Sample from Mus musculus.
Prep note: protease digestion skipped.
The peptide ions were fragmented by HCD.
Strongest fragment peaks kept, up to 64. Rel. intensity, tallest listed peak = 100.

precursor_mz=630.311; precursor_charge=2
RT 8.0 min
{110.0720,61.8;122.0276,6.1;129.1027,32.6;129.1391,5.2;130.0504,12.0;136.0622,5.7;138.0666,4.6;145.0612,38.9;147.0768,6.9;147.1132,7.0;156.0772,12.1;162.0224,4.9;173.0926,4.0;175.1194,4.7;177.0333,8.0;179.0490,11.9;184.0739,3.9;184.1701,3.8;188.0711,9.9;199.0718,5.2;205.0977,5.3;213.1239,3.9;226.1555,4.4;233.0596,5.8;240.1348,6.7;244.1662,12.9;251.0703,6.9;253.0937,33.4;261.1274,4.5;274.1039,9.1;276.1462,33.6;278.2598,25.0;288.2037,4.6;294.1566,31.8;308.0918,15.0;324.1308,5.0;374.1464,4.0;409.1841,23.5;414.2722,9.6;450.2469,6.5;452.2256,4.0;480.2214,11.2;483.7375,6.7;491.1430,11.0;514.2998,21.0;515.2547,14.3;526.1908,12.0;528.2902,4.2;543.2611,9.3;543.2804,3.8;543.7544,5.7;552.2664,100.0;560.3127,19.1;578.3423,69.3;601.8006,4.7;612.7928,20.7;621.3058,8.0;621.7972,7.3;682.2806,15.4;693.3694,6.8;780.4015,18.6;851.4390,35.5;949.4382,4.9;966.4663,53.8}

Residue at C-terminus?
Glutamine, symbol Q.

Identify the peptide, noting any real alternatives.
GVHDASDKRFQ (firm, 99%)

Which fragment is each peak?
110.0720 imm H, 129.1027 a(2), 130.0504 y(1)-NH3, 147.0768 y(1), 253.0937 internal HD, 274.1039 internal DAS, 276.1462 b(3)-H2O, 294.1566 b(3), 324.1308 internal HDA, 409.1841 b(4), 450.2469 y(3), 452.2256 a(5), 480.2214 b(5), 483.7375 b(9)²⁺, 543.2611 y(9)-H2O²⁺, 543.7544 y(9)-NH3²⁺, 552.2664 y(9)²⁺, 578.3423 y(4), 601.8006 y(10)²⁺, 621.3058 precursor-H2O²⁺, 621.7972 precursor-NH3²⁺, 682.2806 b(7), 693.3694 y(5), 780.4015 y(6), 851.4390 y(7)

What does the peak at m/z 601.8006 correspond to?
The m/z 601.8006 peak is y(10)²⁺, meaning the last 10 residues (VHDASDKRFQ), charge 2+.

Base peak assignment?
It is y(9)²⁺ at m/z 552.2664: the last 9 residues (HDASDKRFQ), charge 2+.